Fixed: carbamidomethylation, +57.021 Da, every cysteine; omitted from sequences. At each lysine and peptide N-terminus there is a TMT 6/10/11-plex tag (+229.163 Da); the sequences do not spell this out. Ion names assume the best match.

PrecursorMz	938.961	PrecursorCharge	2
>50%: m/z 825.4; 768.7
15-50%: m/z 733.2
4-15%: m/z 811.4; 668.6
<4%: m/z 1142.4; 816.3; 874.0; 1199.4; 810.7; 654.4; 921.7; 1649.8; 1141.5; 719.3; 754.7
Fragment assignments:
b8 1141.5
b10++ +GH 668.6
b12++ +EA 768.7
b5-H2O or b11++ 733.2
Rank 1: GETFSCMVGHEALPL
Certainty: 0.30
Runners-up: something else (confidence 0.70)

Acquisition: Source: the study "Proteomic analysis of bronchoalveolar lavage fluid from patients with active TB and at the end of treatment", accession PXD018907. Organism of origin: Homo sapiens. Digestion protease: trypsin. The mass spectrometer used was Orbitrap Fusion Lumos, with CID as the fragmentation method. Fragment tolerance: 0.5 m/z.